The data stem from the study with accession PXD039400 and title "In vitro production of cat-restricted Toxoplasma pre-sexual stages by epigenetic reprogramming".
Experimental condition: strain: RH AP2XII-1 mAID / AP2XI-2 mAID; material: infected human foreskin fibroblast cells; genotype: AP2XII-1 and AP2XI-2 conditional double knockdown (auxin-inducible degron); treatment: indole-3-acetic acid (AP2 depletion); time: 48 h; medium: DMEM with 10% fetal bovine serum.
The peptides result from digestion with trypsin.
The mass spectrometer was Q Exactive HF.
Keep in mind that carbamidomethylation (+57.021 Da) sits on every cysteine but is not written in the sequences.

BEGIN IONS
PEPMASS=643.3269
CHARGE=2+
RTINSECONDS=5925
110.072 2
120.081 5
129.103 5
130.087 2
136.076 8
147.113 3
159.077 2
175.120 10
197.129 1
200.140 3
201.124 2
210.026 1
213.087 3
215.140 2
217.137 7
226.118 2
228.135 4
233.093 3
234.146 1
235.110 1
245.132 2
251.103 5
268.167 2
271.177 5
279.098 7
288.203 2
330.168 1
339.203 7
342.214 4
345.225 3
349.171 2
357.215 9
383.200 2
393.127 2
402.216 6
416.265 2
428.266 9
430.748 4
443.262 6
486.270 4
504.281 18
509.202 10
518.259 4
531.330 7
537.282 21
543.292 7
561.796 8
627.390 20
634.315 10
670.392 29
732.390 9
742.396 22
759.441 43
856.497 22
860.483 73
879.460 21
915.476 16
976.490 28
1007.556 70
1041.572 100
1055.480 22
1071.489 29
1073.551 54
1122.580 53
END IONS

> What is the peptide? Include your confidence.
YDFTLDRLDK
Confidence in the match: confident
Could also be: none in contention

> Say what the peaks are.
860.483 = y7; 1007.556 = y8; 1122.580 = y9; 759.441 = y6; 504.281 = y8^2; 509.202 = b4-18; 634.315 = precursor-18^2; 357.215 = y3-18; 561.796 = y9^2; 136.076 = Imm-Y; 531.330 = y4; 279.098 = b2; 251.103 = a2; 120.081 = Imm-F; 129.103 = y1-18; 430.748 = y7^2; 486.270 = TLDR internal; 147.113 = y1; 215.140 = TL internal; 130.087 = y1-17; 197.129 = TL-18 internal; 330.168 = TLD internal
Probable second peptide in the scan: MIGGASVPLDVAR (2+), giving 175.120 = y1; 245.132 = b2; 345.225 = y3; 670.392 = y6; 856.497 = y8; 1041.572 = y11